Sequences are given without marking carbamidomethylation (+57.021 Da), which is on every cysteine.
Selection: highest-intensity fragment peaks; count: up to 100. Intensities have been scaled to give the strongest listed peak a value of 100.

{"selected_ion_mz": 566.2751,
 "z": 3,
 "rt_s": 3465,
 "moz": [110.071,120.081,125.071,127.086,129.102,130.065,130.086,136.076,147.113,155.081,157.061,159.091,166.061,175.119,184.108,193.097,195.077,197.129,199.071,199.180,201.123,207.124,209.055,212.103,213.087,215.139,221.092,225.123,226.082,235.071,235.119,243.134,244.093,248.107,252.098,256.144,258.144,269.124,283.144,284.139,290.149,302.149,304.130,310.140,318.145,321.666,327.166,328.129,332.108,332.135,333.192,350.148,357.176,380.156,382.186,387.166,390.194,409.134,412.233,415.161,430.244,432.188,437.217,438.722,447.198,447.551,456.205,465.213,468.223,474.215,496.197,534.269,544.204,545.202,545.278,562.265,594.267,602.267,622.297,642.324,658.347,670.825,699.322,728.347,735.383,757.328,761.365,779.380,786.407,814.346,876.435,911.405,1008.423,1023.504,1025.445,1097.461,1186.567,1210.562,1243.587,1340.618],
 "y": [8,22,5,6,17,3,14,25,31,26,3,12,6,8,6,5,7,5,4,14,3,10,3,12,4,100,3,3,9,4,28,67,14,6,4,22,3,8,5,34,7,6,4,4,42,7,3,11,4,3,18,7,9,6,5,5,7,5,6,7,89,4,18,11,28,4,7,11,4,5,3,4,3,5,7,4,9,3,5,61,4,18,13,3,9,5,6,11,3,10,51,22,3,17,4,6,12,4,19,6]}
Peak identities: Imm-H = 110.07 | Imm-F = 120.08 | int(PG-CO) = 127.09 | y1-H2O = 129.10 | y1-NH3 = 130.09 | Imm-Y = 136.08 | y1 = 147.11 | int(PG) = 155.08 | Imm-W = 159.09 | int(NP-CO) = 184.11 | int(GY-CO) = 193.10 | int(PH-CO) = 207.12 | int(NP) = 212.10 | int(PD) = 213.09 | a2 = 215.14 | int(GY) = 221.09 | b2-H2O = 225.12 | int(EN-H2O) = 226.08 | int(PH) = 235.12 | b2 = 243.13 | int(EN) = 244.09 | int(PW-CO) = 256.14 | int(NPG) = 269.12 | int(PW) = 284.14 | int(PDP) = 310.14 | int(PGY) = 318.15 | y5++ = 321.67 | y2 = 333.19 | int(HPD) = 350.15 | b3 = 357.18 | int(FPH) = 382.19 | y6++ = 390.19 | y3-H2O = 412.23 | y3 = 430.24 | int(NPGY) = 432.19 | y7++ = 438.72 | int(PHPD) = 447.20 | y11+++ = 447.55 | int(PGYF) = 465.21 | int(PGYFP) = 562.27 | y10++ = 622.30 | y5 = 642.32 | y11++ = 670.83 | int(PGYFPH) = 699.32 | y6-H2O = 761.37 | y6 = 779.38 | y7 = 876.44 | y8 = 1023.50 | y9 = 1186.57 | y10 = 1243.59
Call: LENPGYFPHPDPWK - almost certain
Modified residues: none | Formula: C82H109N19O21 | Precursor mass error: -0.6 ppm | Intensity explained: 77% | Bond coverage: 11 of 13 | Residues whose order the peaks leave open: L1-E2, P10-D11

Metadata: The sample material stems from Homo sapiens. Protease: trypsin. The spectra were recorded with HCD fragmentation.